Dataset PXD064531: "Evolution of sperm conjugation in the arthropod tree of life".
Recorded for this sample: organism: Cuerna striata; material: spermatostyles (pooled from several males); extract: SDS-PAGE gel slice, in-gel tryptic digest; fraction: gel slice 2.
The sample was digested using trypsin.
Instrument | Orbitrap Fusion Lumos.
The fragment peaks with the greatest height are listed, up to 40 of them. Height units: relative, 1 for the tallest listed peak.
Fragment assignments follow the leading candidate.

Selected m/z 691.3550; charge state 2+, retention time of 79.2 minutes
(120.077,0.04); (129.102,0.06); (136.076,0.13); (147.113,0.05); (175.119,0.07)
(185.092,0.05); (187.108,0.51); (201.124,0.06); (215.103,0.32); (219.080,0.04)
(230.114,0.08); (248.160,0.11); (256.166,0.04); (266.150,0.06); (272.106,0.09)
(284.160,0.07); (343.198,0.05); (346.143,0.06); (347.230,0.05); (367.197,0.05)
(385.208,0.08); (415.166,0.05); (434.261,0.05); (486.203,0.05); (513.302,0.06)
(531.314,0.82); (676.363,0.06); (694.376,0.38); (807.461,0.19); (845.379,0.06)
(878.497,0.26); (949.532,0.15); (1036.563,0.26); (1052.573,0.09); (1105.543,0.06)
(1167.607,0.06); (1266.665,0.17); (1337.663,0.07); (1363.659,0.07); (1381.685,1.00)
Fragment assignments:
129.102,y1-H2O
136.076,imm Y
147.113,y1
185.092,PS internal
187.108,a2
201.124,VT internal
215.103,b2
219.080,MS internal
230.114,SAA internal
248.160,y2
256.166,AAL internal
266.150,PSV-H2O internal
284.160,PSV internal
343.198,SAAL internal
346.143,b3
347.230,y3
385.208,PSVT internal
415.166,b4-H2O
434.261,y4
486.203,b5-H2O
513.302,y5-H2O
531.314,y5
676.363,y6-H2O
694.376,y6
807.461,y7
878.497,y8
949.532,y9
1036.563,y10
1167.607,y11
1266.665,y12
Top hit: DVMSAALYPSVTK - 99%
Mods: none | Intensity explained: 74% | Precursor neutral mass: 1380.695 Da